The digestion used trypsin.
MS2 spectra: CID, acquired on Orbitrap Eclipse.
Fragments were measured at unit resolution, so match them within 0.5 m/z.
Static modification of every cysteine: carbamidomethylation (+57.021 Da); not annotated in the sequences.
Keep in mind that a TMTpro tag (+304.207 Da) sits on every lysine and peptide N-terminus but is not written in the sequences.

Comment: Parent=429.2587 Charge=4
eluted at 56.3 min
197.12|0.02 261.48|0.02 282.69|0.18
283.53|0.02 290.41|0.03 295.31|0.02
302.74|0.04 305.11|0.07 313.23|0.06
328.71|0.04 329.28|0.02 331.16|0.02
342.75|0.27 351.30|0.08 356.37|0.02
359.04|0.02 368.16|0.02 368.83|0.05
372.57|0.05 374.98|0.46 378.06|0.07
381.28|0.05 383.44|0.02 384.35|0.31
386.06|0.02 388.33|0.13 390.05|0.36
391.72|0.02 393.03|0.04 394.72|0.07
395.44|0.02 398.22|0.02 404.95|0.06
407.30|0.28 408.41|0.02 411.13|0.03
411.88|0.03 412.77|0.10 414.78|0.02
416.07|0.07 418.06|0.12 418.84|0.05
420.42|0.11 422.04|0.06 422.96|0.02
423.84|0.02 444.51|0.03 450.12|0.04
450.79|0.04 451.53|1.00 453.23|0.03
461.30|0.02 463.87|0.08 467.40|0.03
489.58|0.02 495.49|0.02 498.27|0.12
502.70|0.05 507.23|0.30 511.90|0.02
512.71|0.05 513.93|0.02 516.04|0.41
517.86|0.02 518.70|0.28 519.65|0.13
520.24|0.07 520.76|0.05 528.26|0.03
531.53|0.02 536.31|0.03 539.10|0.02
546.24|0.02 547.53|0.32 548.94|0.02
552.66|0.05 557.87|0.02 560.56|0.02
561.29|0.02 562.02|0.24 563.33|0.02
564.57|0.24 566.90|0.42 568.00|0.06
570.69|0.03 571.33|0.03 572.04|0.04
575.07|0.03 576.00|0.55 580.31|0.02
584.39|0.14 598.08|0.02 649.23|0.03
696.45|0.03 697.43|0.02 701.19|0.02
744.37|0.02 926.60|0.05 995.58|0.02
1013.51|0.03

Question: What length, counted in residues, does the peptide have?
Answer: The peptide has 9 residues.

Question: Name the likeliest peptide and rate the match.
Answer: LEHEISHLK
Conf.: very strong

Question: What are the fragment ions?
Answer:
451.53  y1 or y5^2
576.00  b7^2
566.90  b7-H2O^2
516.04  y6^2
390.05  y7^3
547.53  b2
384.35  b7^3 or y7-H2O^3
507.23  b6^2 or y6-H2O^2
407.30  b4^2
342.75  b3^2
564.57  y2
584.39  y7^2
498.27  b6-H2O^2
351.30  y3^2
463.87  b5^2
926.60  b5

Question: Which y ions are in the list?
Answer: y2, y3, y6 and y7.